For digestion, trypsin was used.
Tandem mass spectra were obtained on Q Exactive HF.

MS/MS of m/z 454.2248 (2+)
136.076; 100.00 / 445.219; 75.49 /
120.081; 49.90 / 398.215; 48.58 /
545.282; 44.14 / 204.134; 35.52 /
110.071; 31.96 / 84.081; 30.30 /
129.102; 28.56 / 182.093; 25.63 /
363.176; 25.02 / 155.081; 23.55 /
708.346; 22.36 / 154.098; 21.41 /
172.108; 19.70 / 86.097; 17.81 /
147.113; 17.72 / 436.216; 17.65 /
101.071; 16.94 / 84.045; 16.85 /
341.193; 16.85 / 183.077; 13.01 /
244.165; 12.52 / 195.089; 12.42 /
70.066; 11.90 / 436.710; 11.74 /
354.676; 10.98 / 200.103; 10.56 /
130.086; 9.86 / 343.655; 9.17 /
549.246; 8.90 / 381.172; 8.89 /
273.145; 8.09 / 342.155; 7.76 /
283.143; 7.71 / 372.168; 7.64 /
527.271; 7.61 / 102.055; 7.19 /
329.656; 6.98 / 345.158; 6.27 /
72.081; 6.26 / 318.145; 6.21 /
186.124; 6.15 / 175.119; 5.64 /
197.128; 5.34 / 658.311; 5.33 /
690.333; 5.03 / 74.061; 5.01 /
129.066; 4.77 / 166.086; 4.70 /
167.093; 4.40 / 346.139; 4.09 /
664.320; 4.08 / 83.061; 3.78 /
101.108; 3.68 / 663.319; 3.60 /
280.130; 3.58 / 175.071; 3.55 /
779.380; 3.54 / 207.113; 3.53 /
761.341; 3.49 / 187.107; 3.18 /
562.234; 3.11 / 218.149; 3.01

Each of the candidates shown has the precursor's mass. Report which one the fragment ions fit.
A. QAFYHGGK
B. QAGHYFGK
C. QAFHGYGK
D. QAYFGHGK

Best fit: D

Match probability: 0.99
Assignments: Q-NH3 immonium at 84.045; K-NH3 immonium at 84.081; a1 at 101.071; K immonium at 101.108; H immonium at 110.071; F immonium at 120.081; y1-H2O at 129.102; y1-NH3 at 130.086; Y immonium at 136.076; y1 at 147.113; internal GH-CO at 167.093; a2 at 172.108; b2-H2O at 182.093; b2-NH3 at 183.077; y2-H2O at 186.124; y2-NH3 at 187.107; internal GH at 195.089; b2 at 200.103; y2 at 204.134; y5 2+ at 273.145; y3 at 341.193; internal FGH at 342.155; b6-H2O 2+ at 343.655; b3-H2O at 345.158; b3-NH3 at 346.139; y6 2+ at 354.676; b7-H2O 2+ at 372.168; b7 2+ at 381.172; y4 at 398.215; precursor-H2O 2+ at 445.219; y5 at 545.282; b5-H2O at 549.246; y6 at 708.346; b7 at 761.341; y7 at 779.380